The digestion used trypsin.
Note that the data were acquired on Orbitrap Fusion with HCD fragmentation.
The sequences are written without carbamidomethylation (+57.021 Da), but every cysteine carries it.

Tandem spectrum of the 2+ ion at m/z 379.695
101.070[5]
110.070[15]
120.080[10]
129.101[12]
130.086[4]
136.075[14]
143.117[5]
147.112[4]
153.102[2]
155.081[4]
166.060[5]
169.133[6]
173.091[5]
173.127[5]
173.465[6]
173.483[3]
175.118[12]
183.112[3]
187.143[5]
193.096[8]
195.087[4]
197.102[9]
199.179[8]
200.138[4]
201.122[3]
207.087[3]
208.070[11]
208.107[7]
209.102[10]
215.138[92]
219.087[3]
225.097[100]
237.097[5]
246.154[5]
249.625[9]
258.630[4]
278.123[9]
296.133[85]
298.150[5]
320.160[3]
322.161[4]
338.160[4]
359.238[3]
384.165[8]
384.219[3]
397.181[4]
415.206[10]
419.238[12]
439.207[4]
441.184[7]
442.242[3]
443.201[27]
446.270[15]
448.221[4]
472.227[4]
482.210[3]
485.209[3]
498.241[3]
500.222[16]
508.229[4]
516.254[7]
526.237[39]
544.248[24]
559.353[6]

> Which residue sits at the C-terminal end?
V = valine.

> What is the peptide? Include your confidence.
SHAFTPV, probability 0.95

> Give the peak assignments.
110.07 H immonium | 120.08 F immonium | 197.10 a2 | 207.09 b2-H2O | 209.10 int HA | 215.14 y2 | 225.10 b2 | 278.12 b3-H2O | 296.13 b3 | 320.16 int AFT | 415.21 a4 | 443.20 b4 | 516.25 a5 | 526.24 b5-H2O | 544.25 b5